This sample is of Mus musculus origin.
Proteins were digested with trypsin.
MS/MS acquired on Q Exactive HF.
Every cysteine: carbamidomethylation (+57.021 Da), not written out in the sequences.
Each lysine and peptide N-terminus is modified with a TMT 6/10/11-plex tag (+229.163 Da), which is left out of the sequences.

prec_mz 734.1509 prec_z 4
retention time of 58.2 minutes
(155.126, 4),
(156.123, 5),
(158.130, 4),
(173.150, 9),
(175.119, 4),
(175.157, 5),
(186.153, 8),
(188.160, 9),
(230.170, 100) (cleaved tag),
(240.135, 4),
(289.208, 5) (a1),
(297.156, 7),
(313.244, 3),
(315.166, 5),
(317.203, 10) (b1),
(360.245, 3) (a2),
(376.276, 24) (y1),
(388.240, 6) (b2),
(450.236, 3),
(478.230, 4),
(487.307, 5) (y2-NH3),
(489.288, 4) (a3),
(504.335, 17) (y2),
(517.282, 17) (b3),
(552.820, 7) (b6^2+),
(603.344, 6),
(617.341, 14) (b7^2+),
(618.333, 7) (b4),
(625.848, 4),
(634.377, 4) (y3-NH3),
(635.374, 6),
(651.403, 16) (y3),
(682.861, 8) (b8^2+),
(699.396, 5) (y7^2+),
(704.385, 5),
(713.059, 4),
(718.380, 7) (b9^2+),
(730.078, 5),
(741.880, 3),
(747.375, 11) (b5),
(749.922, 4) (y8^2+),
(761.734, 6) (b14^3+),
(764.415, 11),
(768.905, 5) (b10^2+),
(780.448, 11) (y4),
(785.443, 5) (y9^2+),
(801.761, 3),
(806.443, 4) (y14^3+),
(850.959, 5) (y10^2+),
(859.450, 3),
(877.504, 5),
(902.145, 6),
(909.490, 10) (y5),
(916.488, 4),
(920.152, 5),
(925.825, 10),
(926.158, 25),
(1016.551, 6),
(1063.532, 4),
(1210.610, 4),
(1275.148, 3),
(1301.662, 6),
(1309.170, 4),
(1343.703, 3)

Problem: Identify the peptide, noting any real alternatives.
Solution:
1) SAETEKEMATMKEEFQK, probability 99%

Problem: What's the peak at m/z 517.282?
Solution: m/z 517.282 = b3; the first 3 residues (SAE), charge 1+.

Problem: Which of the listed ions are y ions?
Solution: y1, y2, y3, y4, y5, y7, y8, y9, y10 and y14.